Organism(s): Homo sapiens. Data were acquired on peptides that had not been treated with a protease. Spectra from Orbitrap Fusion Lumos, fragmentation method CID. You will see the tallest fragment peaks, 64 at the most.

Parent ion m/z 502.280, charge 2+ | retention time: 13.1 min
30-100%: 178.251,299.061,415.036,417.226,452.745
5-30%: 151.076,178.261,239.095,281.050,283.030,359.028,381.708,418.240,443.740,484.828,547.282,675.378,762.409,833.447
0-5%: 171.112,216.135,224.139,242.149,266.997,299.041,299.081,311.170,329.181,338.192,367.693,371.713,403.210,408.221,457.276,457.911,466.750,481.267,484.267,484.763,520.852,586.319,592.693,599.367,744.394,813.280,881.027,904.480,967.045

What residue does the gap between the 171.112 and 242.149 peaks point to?
Observed 71.037, residue mass 71.037, matched to alanine (A).

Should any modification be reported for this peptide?
No modifications to list.

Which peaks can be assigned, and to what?
y8^2 = 417.226, y9^2 = 452.745, y5 = 547.282, y8 = 833.447, y7 = 762.409, y6 = 675.378, y7^2 = 381.708, y4 = 418.240, b9^2 = 443.740, y8-H2O^2 = 408.221, b6 = 586.319, b2 = 171.112, y7-H2O = 744.394, b7^2 = 371.713, y9 = 904.480, b5 = 457.276, b3 = 242.149, y6^2 = 338.192, b4-H2O = 311.170, b4 = 329.181, b3-H2O = 224.139, internal SK = 216.135

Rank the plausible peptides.
VAASKERSGV
Probability correct: 99%

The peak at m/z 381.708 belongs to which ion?
Identity of m/z 381.708: y7^2 - the last 7 residues (SKERSGV), charge 2+.